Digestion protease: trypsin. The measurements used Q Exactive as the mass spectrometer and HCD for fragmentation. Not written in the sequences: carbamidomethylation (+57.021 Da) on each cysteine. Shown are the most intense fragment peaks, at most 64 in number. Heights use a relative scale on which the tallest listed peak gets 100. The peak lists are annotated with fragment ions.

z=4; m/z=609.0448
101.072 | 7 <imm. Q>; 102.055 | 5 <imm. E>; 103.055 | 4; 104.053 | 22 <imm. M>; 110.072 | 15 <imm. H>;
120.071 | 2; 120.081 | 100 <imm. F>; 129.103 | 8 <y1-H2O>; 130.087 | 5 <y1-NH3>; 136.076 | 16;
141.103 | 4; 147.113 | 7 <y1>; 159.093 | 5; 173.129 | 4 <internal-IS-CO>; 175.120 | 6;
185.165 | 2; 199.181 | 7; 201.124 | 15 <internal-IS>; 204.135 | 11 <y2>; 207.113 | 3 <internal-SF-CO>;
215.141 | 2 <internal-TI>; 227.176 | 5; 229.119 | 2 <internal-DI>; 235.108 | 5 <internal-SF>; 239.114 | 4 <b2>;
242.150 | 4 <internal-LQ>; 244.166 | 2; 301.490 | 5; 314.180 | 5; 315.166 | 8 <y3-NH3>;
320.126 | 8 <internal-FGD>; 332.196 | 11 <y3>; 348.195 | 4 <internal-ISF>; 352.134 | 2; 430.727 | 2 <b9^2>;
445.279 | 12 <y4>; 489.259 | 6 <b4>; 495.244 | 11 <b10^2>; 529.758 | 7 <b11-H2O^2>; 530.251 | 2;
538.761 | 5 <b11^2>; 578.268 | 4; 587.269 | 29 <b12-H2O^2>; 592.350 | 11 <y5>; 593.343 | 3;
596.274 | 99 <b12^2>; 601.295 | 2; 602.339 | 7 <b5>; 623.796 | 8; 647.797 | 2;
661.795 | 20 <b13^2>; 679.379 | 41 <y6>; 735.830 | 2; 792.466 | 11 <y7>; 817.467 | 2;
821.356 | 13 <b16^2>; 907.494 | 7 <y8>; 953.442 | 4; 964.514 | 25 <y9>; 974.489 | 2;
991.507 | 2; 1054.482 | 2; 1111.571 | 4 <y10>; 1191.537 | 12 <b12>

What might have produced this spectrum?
{"HTIHIGSGGESDMFGDISFLQGK": "99%"}

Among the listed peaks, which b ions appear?
b2, b4, b5, b9, b10, b11, b12, b13 and b16.